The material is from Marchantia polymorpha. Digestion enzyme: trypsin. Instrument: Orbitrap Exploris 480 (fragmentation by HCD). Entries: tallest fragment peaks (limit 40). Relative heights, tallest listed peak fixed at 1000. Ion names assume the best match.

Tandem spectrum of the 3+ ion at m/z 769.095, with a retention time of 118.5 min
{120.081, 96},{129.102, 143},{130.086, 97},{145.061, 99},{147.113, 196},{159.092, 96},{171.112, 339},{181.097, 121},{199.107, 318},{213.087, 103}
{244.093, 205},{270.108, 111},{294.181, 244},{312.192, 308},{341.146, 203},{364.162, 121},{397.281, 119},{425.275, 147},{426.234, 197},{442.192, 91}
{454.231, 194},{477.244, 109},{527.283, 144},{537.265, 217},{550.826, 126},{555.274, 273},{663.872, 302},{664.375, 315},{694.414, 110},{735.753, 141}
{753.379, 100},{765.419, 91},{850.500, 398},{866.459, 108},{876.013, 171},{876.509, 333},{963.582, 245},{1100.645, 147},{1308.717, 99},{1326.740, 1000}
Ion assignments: [(1326.740, "y12"), (850.500, "y8"), (171.112, "a2"), (876.509, "y16(2+) 13C"), (199.107, "b2"), (664.375, "y12(2+) 13C"), (312.192, "internal IPT"), (663.872, "y12(2+)"), (555.274, "b6"), (963.582, "y9"), (294.181, "internal IPT-18"), (537.265, "b6-18"), (244.093, "internal N[+0.9840]GA"), (341.146, "internal PN[+0.9840]GA"), (147.113, "y1"), (454.231, "internal PN[+0.9840]GAI"), (876.013, "y16(2+)"), (425.275, "internal IPTI"), (1100.645, "y10"), (527.283, "a6"), (129.102, "y1-18"), (550.826, "y10(2+)"), (364.162, "internal PEH"), (181.097, "b2-18"), (270.108, "internal PN[+0.9840]G"), (694.414, "y6"), (477.244, "internal IPEH"), (866.459, "b9"), (213.087, "internal PN[+0.9840]"), (753.379, "b8"), (1308.717, "y12-18"), (130.086, "y1-17"), (442.192, "b5")]
Interpretation: TPN[+0.9840]GAIPTIIPEHIGVYLGTLK - fairly confident, 95%
Mods: deamidation on N3 | Calculated monoisotopic mass: 2304.2729 Da | Backbone bonds with an ion: 11 of 21 | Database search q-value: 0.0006 | Neutral mass: 2304.263 Da | Order not shown by the fragments: T1-P2, N3-A5, P7-T8, P11-E12, G15-V16, Y17-L21